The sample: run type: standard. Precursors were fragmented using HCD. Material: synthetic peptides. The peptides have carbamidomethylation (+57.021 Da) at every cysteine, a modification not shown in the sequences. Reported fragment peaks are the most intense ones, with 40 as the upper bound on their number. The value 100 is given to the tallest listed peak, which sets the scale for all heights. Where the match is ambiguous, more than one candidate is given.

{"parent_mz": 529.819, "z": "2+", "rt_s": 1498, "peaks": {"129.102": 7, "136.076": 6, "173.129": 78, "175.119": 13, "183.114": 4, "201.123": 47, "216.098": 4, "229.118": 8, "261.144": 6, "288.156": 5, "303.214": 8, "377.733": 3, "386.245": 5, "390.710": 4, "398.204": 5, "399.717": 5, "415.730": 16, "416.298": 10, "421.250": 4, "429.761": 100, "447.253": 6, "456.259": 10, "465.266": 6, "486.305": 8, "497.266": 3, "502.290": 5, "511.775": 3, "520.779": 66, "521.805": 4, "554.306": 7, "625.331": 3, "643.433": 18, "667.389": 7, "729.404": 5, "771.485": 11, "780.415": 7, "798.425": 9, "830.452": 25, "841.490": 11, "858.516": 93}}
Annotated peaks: 173.129 a2 | 175.119 y1 | 183.114 b2-18 | 201.123 b2 | 216.098 int. SQ | 288.156 b3 | 303.214 y2 | 377.733 y6-17^2+ | 386.245 y6^2+ | 398.204 b4-18 | 416.298 y3 | 421.250 y7-17^2+ | 429.761 y7^2+ | 486.305 y8^2+ | 625.331 b6-18 | 771.485 y6 | 841.490 y7-17 | 858.516 y7
Suggested sequence: SISQNLLKR - 0.99
Bonds covered: 6 of 8